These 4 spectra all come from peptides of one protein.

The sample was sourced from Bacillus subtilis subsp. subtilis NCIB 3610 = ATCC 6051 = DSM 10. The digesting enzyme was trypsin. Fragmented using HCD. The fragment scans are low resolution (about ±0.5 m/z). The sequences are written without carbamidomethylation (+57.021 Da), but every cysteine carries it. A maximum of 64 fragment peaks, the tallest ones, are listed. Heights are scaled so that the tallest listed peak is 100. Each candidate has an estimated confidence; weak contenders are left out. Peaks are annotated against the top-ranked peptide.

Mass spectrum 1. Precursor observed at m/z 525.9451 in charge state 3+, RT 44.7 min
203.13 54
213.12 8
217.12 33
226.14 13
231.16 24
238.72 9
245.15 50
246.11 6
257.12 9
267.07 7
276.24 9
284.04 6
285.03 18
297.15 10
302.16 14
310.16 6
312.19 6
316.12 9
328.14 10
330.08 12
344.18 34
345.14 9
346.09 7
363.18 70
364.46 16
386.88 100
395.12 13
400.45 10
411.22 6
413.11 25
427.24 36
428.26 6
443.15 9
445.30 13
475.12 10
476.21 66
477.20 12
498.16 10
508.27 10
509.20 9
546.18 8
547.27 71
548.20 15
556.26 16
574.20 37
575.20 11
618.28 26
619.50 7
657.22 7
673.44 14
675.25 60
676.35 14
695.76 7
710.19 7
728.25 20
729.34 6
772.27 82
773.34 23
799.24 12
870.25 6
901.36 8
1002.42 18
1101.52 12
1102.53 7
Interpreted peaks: a2 203.13, b2-H2O 213.12, b2 231.16, y4²⁺ 238.72, b3 328.14, y3 363.18, y8²⁺ 386.88, b4 475.12, y4 476.21, y4 13C 477.20, a5 546.18, y5 547.27, y5 13C 548.20, b5-H2O 556.26, b5 574.20, b5 13C 575.20, y6 618.28, y13²⁺ 673.44, y7 or b6 675.25, y8 772.27, y8 13C 773.34, y10 1002.42, y11 1101.52, y11 13C 1102.53
Proposed peptide: VMPFVTEPGAAISTR
Certainty: confident

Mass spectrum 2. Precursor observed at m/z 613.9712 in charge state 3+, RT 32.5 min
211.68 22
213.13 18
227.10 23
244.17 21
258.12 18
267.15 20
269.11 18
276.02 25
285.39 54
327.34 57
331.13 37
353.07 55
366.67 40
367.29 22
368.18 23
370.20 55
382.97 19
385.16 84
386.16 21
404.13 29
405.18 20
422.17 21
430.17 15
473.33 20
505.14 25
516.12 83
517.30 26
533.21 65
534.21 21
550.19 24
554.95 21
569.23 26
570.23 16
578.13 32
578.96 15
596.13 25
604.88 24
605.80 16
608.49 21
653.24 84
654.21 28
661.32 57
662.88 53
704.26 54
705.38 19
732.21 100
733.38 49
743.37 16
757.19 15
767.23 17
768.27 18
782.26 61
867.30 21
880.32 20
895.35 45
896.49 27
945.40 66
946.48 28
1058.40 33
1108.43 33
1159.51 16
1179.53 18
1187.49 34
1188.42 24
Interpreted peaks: b5²⁺ 267.15, y5²⁺ 327.34, b6²⁺ 331.13, b4-NH3 353.07, b7²⁺ 366.67, y3-NH3 368.18, b4 or y8³⁺ 370.20, y3 385.16, y3 13C 386.16, y7²⁺ 473.33, y4 516.12, y4 13C 517.30, b5 533.21, b5 13C 534.21, y8²⁺ 554.95, y5 653.24, b6 661.32, b11²⁺ 662.88, b7 732.21, b7 13C 733.38, y6 782.26, b8 895.35, b8 13C 896.49, y7 945.40, y7 13C 946.48, b9 1058.40, y8 1108.43, y9 1179.53, b10 1187.49, b10 13C 1188.42
Proposed peptide: RAAAYQAYYEHMPLR
Certainty: confident

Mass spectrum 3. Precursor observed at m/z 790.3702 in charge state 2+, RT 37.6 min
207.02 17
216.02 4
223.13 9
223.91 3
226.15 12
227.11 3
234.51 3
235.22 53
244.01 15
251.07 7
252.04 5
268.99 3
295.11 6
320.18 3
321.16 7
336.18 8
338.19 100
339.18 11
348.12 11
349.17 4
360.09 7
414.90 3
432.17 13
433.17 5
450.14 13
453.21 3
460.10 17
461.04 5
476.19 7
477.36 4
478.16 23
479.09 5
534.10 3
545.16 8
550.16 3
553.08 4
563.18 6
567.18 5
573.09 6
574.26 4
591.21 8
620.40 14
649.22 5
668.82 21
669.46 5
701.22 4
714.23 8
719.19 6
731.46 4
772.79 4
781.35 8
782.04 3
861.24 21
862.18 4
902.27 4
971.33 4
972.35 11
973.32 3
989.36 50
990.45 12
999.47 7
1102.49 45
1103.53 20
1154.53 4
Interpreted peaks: a2 216.02, b2-H2O 226.15, b2 244.01, y2-H2O 320.18, y2-NH3 321.16, y2 338.19, a4 450.14, y3 453.21, b4-H2O 460.10, b4 478.16, b4 13C 479.09, y4-NH3 550.16, a5 563.18, y4 567.18, b5 591.21, y9²⁺ 620.40, y10²⁺ 668.82, b6-H2O 701.22, y5 714.23, b6 719.19, precursor-H2O²⁺ 781.35, y6 861.24, y6 13C 862.18, y7-H2O 971.33, y7-NH3 972.35, y7-NH3 13C 973.32, y7 989.36, y7 13C 990.45, y8 1102.49, y8 13C 1103.53
Proposed peptide: ENPHIQFFNDYR
Certainty: confident

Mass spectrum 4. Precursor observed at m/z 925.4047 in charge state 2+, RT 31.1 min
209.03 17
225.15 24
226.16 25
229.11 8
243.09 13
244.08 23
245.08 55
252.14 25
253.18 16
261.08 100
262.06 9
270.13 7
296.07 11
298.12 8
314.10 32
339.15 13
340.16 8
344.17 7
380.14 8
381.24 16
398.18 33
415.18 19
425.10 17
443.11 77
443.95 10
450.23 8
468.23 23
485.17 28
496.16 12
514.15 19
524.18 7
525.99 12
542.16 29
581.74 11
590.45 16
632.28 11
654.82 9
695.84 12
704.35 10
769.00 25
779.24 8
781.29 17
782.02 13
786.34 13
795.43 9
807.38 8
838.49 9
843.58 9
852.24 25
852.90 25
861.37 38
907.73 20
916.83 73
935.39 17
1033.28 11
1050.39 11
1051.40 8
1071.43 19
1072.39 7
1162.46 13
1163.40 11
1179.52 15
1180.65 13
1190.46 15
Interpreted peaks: y2-H2O 243.09, y2-NH3 244.08, y2 261.08, b3-H2O 296.07, b3 314.10, y3-H2O 380.14, y3 398.18, a4 415.18, b4-H2O 425.10, b4 443.11, b4 13C 443.95, y4-NH3 or y7²⁺ 468.23, y4 485.17, a5 514.15, b5-H2O 524.18, y8²⁺ 525.99, b5 542.16, y9²⁺ 590.45, y5 632.28, y10²⁺ 654.82, y11²⁺ 704.35, y12²⁺ 769.00, y6 779.24, b13²⁺ 795.43, precursor-H2O²⁺ 916.83, y7 935.39, y8 1050.39, y8 13C 1051.40, b9 1071.43, b9 13C 1072.39, y9-NH3 1162.46, y9-NH3 13C 1163.40, y9 1179.52, y9 13C 1180.65, a10 1190.46
Proposed peptide: [Gln->pyro-Glu]-QSDEVEEDRFFSHNK
Certainty: confident

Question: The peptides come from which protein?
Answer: Alkaline phosphatase D (phoD, P42251).

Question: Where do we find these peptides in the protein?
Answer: RAAAYQAYYEHMPLR (291-305), ENPHIQFFNDYR (485-496), VMPFVTEPGAAISTR (514-528), QSDEVEEDRFFSHNK (554-568).

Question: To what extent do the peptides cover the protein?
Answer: Coverage 10% (57/583 residues).